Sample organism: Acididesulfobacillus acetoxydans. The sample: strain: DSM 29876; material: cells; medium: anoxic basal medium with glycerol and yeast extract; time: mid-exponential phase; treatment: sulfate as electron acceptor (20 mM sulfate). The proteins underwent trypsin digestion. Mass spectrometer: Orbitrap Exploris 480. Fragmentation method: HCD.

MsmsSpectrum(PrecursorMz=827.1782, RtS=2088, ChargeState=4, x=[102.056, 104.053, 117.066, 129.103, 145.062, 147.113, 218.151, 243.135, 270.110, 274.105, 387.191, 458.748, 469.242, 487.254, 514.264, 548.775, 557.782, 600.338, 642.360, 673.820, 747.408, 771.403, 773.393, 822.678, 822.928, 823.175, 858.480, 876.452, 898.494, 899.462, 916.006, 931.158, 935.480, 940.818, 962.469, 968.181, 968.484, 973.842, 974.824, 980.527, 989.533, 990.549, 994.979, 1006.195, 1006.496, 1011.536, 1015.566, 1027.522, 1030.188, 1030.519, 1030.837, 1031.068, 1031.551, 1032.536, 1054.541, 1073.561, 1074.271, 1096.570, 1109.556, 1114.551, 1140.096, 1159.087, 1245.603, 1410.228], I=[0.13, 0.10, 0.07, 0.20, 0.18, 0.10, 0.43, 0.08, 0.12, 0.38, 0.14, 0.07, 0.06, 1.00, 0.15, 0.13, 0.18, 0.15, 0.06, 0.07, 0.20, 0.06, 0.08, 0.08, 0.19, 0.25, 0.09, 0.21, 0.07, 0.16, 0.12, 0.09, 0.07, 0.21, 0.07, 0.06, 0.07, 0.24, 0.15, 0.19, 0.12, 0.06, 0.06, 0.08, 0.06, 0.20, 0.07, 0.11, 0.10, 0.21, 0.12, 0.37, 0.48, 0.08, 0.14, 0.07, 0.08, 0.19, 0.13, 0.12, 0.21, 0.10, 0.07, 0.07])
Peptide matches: {"SGEIVREQQSMTEDEIRTKVLEFIPGDAK": "99%"}
Modifications: none
Elemental formula: C141H233N39O50S
Matched intensity: 77%
Protein's organism: Acididesulfobacillus acetoxydans
Measured neutral mass: 3304.684 Da
Residues the ladder does not order: D14-R17, T18-K19, P25-D27
Assigned peaks: imm(E) = 102.056, imm(M) = 104.053, a2 = 117.066, y1-H2O = 129.103, b2 = 145.062, y1 = 147.113, y2 = 218.151, int EI = 243.135, int PGD = 270.110, b3 = 274.105, b4 = 387.191, y5-H2O = 469.242, y5 = 487.254, b9++ = 514.264, b10-H2O++ = 548.775, b10++ = 557.782, y6 = 600.338, b6 = 642.360, b12++ = 673.820, y7 = 747.408, b7 = 771.403, prec-H2O++++ = 822.678, prec-NH3++++ = 822.928, prec-NH3++++ 13C = 823.175, y8 = 876.452, b8 = 899.462, y16++ = 916.006, y24+++ = 940.818, y25+++ = 973.842, y17++ = 980.527, y9 = 989.533, b17++ = 994.979, y26+++ = 1011.536, b9 = 1027.522, b27+++ = 1030.188, b27+++ 13C = 1030.519, y27+++ = 1054.541, y28+++ = 1073.561, y19++ = 1096.570, b19++ = 1109.556, b10 = 1114.551, y20++ = 1140.096, b20++ = 1159.087, b11 = 1245.603, b24++ = 1410.228